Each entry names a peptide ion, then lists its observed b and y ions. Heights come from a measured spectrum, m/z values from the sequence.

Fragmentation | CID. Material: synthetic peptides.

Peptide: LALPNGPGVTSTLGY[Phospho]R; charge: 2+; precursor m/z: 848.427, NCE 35
699.8243 100 [y13++]
756.3663 21 [y14++]
877.3815 9 [y7+]
819.4723 8 [b9+]
1130.5242 7 [y10+]
776.3339 5 [y6+]
1187.5457 5 [y11+]
1398.6414 4 [y13+]
475.1701 3 [y3+]
566.3297 3 [b6+]
588.2542 2 [y4+]
663.3824 2 [b7+]
689.3018 2 [y5+]
791.8849 2 [y15++]
920.5200 2 [b10+]
976.4500 2 [y8+]
1221.6837 2 [b13+]
594.2764 1 [y11++]
720.4039 1 [b8+]
1033.4714 1 [y9+]

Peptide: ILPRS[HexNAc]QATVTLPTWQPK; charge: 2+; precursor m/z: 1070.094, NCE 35
1383.7842 100 [b11+]
756.4039 91 [y6+]
1896.0226 90 [b15+]
969.5364 33 [b7+]
970.5356 29 [y8+]
1767.9640 25 [b14+]
869.4880 24 [y7+]
957.0100 17 [y15++]
1169.6525 17 [b9+]
1270.7002 14 [b10+]
1581.8846 11 [b13+]
1013.5520 8 [y16++]
372.2242 7 [y3+]
997.0413 7 [b16++]
558.3035 6 [y4+]
1170.6517 6 [y10+]
948.5149 5 [b15++]
1659.8589 5 [y13+]
898.4993 4 [b6+]
480.3293 3 [b4+]
585.3299 1 [b9++]
692.3958 1 [b11++]
740.9221 1 [b12++]
791.4460 1 [b13++]
908.4836 1 [y14++]
1369.7474 1 [y12+]

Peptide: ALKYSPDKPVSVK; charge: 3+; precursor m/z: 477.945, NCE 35
624.3533 100 [y11++]
560.3058 64 [y10++]
529.3344 21 [y5+]
185.1284 17 [b2+]
157.1153 11 [b3++]
329.2183 11 [y6++]
435.2582 11 [y8++]
660.3715 11 [b6+]
386.7318 10 [y7++]
775.3985 9 [b7+]
563.3188 8 [b5+]
313.2234 6 [b3+]
333.2133 6 [y3+]
452.2504 6 [b8++]
643.3611 6 [b12++]
147.1128 5 [y1+]
432.2816 5 [y4+]
680.8954 5 [y12++]
265.1708 4 [y5++]
593.8270 4 [b11++]
657.4294 4 [y6+]
246.1812 3 [y2+]
330.6894 3 [b6++]
388.2029 3 [b7++]
550.3110 3 [b10++]
216.6445 2 [y4++]
282.1630 2 [b5++]
869.5091 2 [y8+]
903.4935 2 [b8+]
772.4564 1 [y7+]
956.5411 1 [y9+]

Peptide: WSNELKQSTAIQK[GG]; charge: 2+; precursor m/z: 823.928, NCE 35
1258.6426 100 [b11+]
1386.7012 60 [b12+]
1145.5586 49 [b10+]
389.2143 40 [y2+]
502.2984 35 [y3+]
1259.6954 35 [y10+]
1017.5687 33 [y8+]
261.1557 29 [y1+]
537.7643 28 [b9++]
630.2882 24 [b5+]
761.4152 21 [y6+]
758.3832 19 [b6+]
1130.6528 19 [y9+]
1074.5215 16 [b9+]
886.4418 15 [b7+]
573.3355 14 [y4+]
973.4738 14 [b8+]
674.3832 13 [y5+]
687.3728 13 [y11++]
629.8250 12 [b11++]
730.8888 12 [y12++]
517.2042 10 [b4+]
889.4738 8 [y7+]
443.7245 5 [b7++]
693.8542 5 [b12++]
388.1616 3 [b3+]
381.2112 2 [y6++]
509.2880 2 [y8++]
565.8300 2 [y9++]
274.1186 1 [b2+]
445.2405 1 [y7++]
1373.7383 1 [y11+]

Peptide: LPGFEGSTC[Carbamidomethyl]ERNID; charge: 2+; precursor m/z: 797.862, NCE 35
741.3199 100 [y13++]
664.2828 48 [y11++]
731.3432 47 [b13++]
674.8011 45 [b12++]
1051.4473 33 [y9+]
789.3777 18 [b8+]
1180.4899 17 [y10+]
1384.5797 12 [y12+]
454.2005 9 [y7++]
517.2729 8 [y4+]
544.2766 8 [b5+]
646.3155 8 [y5+]
907.3938 8 [y7+]
994.4258 6 [y8+]
617.7797 5 [b11++]
806.3461 5 [y6+]
601.2980 4 [b6+]
688.3301 4 [b7+]
415.2340 3 [b4+]
692.7935 3 [y12++]
1078.4509 3 [b10+]
1234.5521 3 [b11+]
1327.5583 3 [y11+]
497.7166 2 [y8++]
526.2273 2 [y9++]
1348.5950 2 [b12+]

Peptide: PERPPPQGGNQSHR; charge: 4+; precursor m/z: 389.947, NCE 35
312.1779 100 [y2+]
399.2099 38 [y3+]
383.2037 36 [b3+]
401.7140 35 [b7++]
378.1808 32 [y7++]
490.7365 24 [y9++]
430.2247 21 [b8++]
515.7569 19 [b10++]
579.7861 19 [b11++]
444.2289 16 [y12+++]
458.7354 16 [b9++]
175.1190 14 [y1+]
289.1583 14 [b5++]
487.2432 13 [y13+++]
240.6319 10 [b4++]
337.6847 10 [b6++]
349.6701 10 [y6++]
442.2101 10 [y8++]
227.1026 8 [b2+]
480.2565 8 [b4+]
327.4934 6 [y9+++]
359.8443 6 [y10+++]
527.2685 6 [y4+]
755.3543 6 [y7+]
156.5926 5 [y2++]
176.4277 5 [y4+++]
461.5569 5 [b13+++]
623.3022 5 [b12++]
233.4491 3 [y6+++]
321.1593 3 [y5++]
539.2629 3 [y10++]
200.1086 2 [y3++]
214.4420 2 [y5+++]
295.1425 2 [y8+++]

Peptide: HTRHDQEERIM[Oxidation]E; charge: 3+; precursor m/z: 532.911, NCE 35
730.3334 100 [y11++]
324.1541 95 [b5++]
950.4247 38 [y7+]
693.3236 24 [y5+]
452.7047 19 [b7++]
679.8095 19 [y10++]
601.7590 14 [y9++]
725.3362 14 [b11++]
388.1833 10 [b6++]
395.2150 10 [b3+]
517.2260 10 [b8++]
822.3662 10 [y6+]
564.2810 5 [y4+]
595.2765 5 [b9++]

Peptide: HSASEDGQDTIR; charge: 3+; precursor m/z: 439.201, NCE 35
504.2776 100 [y4+]
406.6621 42 [b8++]
389.2507 35 [y3+]
383.1674 25 [b4+]
512.2100 24 [b5+]
342.6328 17 [b7++]
627.2369 17 [b6+]
288.2030 15 [y2+]
402.6960 12 [y7++]
175.1190 11 [y1+]
345.1825 11 [y6++]
464.1756 11 [b9++]
314.1221 10 [b6++]
514.6994 10 [b10++]
316.6718 9 [y5++]
632.3362 9 [y5+]
684.2584 9 [b7+]
571.2415 7 [b11++]
296.1353 6 [b3+]
510.7332 4 [y9++]
252.6425 3 [y4++]
689.3577 3 [y6+]
225.0982 2 [b2+]
256.6086 2 [b5++]
546.2518 2 [y10++]
804.3846 2 [y7+]
195.1290 1 [y3++]
467.2173 1 [y8++]
812.3170 1 [b8+]

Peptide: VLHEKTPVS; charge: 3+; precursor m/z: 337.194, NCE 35
452.7662 100 [b8++]
455.7533 11 [y8++]
106.0499 8 [y1+]
302.1711 3 [y3+]
403.2187 3 [y4+]
399.2112 2 [y7++]

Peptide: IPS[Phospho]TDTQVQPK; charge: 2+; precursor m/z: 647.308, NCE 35
590.7659 100 [y10++]
599.3511 56 [y5+]
244.1656 25 [y2+]
700.3988 21 [y6+]
542.2396 20 [y9++]
1050.4503 18 [b9+]
594.2171 16 [b5+]
471.2926 10 [y4+]
372.2242 9 [y3+]
1083.4718 9 [y9+]
922.3918 8 [b8+]
916.4734 7 [y8+]
211.1441 4 [b2+]
815.4258 4 [y7+]
695.2648 3 [b6+]
378.1425 2 [b3+]
823.3234 2 [b7+]
1147.5031 2 [b10+]
458.7404 1 [y8++]
1180.5245 1 [y10+]

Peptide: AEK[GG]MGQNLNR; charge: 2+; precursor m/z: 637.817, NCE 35
537.7773 100 [y8++]
701.3689 75 [y6+]
832.4094 61 [y7+]
443.2249 40 [b3+]
574.2654 34 [b4+]
516.2889 23 [y4+]
289.1619 14 [y2+]
986.4724 11 [b8+]
402.2459 10 [y3+]
759.3454 10 [b6+]
1100.5153 6 [b9+]
602.2986 5 [y9++]
1074.5472 5 [y8+]
873.3883 4 [b7+]
631.2868 3 [b5+]
644.3475 3 [y5+]

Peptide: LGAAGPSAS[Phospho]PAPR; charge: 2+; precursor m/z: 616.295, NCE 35
607.2599 100 [y5+]
862.3818 75 [y8+]
440.2616 52 [y4+]
919.4033 52 [y9+]
495.7238 32 [y10++]
531.2424 25 [y11++]
272.1717 20 [y2+]
370.2085 18 [b5+]
431.6946 17 [y8++]
765.3291 16 [y7+]
559.7532 15 [y12++]
242.1499 13 [b3+]
313.1870 12 [b4+]
460.2053 11 [y9++]
960.4186 10 [b11+]
554.2933 7 [b7+]
678.2971 7 [y6+]
990.4404 6 [y10+]
467.2613 5 [b6+]
343.2088 4 [y3+]
383.1682 4 [y7++]
625.3304 3 [b8+]
792.3287 3 [b9+]
1057.4714 3 [b12+]
175.1190 1 [y1+]
1061.4775 1 [y11+]

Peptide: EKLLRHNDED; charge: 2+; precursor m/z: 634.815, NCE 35
568.2964 100 [b9++]
503.7751 75 [b8++]
1011.4854 41 [y8+]
570.2938 33 [y9++]
898.4013 26 [y7+]
785.3173 24 [y6+]
777.4730 20 [b6+]
484.3130 12 [b4+]
371.2289 11 [b3+]
446.2616 11 [b7++]
1006.5428 11 [b8+]
891.5159 9 [b7+]
492.1573 8 [y4+]
506.2463 8 [y8++]
258.1448 6 [b2+]
629.2162 5 [y5+]
640.4141 5 [b5+]
263.0874 4 [y2+]
378.1143 2 [y3+]

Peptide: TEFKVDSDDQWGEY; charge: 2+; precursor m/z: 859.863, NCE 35
769.3257 100 [b13++]
1351.5801 46 [b11+]
1165.5007 39 [b10+]
720.3563 34 [b6+]
605.3293 22 [b5+]
554.2245 20 [y4+]
999.3690 20 [y8+]
744.8175 18 [y12++]
1037.4421 18 [b9+]
922.4153 17 [b8+]
1114.3960 14 [y9+]
1213.4644 13 [y10+]
807.3883 12 [b7+]
1408.6016 12 [b12+]
676.2937 11 [b11++]
682.2831 11 [y5+]
704.8044 10 [b12++]
797.3101 9 [y6+]
1488.6278 9 [y12+]
506.2609 8 [b4+]
368.1452 6 [y3+]
378.1660 6 [b3+]
1341.5593 6 [y11+]
912.3370 5 [y7+]
311.1237 4 [y2+]
519.2247 2 [b9++]
583.2540 2 [b10++]
671.2833 2 [y11++]
809.3388 1 [y13++]
1537.6442 1 [b13+]